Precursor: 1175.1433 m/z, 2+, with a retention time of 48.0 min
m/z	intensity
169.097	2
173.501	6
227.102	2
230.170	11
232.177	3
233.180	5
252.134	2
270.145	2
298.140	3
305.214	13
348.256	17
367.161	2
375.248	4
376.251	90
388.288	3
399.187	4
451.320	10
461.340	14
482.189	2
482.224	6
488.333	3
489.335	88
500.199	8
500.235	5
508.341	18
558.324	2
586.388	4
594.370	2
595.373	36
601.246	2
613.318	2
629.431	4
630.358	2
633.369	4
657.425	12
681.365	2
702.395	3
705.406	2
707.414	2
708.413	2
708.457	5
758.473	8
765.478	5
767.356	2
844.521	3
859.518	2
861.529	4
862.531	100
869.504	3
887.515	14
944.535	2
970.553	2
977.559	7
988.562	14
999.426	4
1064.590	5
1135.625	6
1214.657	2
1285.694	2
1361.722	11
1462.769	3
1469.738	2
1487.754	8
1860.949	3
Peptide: [+304.2071]-ALPATETPEASDPGISGK[+304.2071] (99%)
PTMs: a TMTpro tag on the N-terminus and a TMTpro tag on K18
Error: -0.0 ppm
Bonds covered: 16 of 17
Precursor neutral mass: 2348.272 Da
Residues whose order the peaks leave open: P8-E9
Ion assignments: y1+ 451.320 | y2+ 508.341 | y3+ 595.373 | y4+ 708.457 | y5+ 765.478 | y6+ 862.531 | y7+ 977.559 | y8+ 1064.590 | y9+ 1135.625 | y11+ 1361.722 | y11++ 681.365 | y12+ 1462.769 | y16+ 1860.949 | b1+ 376.251 | b2+ 489.335 | b3+ 586.388 | b4+ 657.425 | b5+ 758.473 | b6+ 887.515 | b7+ 988.562 | b9+ 1214.657 | b10+ 1285.694 | b12+ 1487.754 | y6-H2O+ 844.521 | b6-H2O+ 869.504 | b7-H2O+ 970.553 | b12-H2O+ 1469.738 | a1+ 348.256 | a2+ 461.340 | a4+ 629.431 | a6+ 859.518 | internal PA 169.097 | internal PE 227.102 | internal PAT-H2O 252.134 | internal PAT 270.145 | internal PEA 298.140 | internal PATE 399.187 | internal PEASD 500.199 | internal PATET 500.235 | cleaved tag 305.214

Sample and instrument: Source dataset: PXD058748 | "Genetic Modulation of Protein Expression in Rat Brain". The biological material was derived from Rattus norvegicus. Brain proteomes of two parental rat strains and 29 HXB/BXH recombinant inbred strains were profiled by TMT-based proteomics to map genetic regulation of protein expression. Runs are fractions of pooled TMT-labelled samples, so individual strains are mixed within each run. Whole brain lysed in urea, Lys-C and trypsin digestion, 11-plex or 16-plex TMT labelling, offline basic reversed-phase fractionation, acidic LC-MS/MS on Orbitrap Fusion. Protease: trypsin. MS instrument: Orbitrap Fusion | fragmentation: HCD.